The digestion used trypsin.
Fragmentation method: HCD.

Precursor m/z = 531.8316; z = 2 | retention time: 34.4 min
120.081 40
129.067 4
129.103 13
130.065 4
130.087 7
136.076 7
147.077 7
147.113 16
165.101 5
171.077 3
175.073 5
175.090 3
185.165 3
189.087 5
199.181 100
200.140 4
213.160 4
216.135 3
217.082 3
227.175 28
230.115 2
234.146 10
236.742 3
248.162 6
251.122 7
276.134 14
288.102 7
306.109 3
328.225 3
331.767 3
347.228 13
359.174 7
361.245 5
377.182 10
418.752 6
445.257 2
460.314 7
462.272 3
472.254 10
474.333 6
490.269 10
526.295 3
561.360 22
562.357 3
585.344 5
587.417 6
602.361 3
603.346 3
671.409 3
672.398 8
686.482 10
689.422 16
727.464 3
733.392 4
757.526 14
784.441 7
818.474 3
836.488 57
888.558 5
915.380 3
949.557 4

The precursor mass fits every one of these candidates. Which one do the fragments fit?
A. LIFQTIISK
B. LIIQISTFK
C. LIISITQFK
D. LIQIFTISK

A

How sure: 99%
Assignments:
Imm-F	120.081
y1-H2O	129.103
y1-NH3	130.087
y1	147.113
a2	199.181
y2-H2O	216.135
b2	227.175
int(QT)	230.115
y2	234.146
int(FQ)	276.134
int(TII)	328.225
y3	347.228
int(FQT-H2O)	359.174
int(FQT)	377.182
y7++	418.752
y4	460.314
int(IFQT)	490.269
y5	561.360
b5-H2O	585.344
b5	603.346
y6-H2O	671.409
y6-NH3	672.398
y6	689.422
y7-H2O	818.474
y7	836.488
y8	949.557